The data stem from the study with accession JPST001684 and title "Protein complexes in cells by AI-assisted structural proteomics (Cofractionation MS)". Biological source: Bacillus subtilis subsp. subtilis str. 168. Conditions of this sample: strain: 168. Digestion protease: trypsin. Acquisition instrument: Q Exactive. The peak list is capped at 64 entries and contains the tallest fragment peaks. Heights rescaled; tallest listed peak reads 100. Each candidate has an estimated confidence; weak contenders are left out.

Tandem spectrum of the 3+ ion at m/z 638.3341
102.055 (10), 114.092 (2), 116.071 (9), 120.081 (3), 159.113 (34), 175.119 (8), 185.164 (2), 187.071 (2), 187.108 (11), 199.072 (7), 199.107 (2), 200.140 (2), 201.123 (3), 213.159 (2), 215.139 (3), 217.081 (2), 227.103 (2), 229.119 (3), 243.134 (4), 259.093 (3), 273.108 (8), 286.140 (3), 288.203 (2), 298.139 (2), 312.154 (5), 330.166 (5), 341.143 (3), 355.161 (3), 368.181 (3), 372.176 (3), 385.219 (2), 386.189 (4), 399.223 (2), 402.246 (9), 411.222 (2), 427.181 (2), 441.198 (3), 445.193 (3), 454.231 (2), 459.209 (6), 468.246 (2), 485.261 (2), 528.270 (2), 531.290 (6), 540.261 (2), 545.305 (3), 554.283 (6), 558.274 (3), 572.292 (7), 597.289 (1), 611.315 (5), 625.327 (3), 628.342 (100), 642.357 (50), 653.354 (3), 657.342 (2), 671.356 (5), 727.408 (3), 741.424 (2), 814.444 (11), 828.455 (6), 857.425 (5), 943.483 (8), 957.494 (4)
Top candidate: not identified
Neutral mass: 1911.980 Da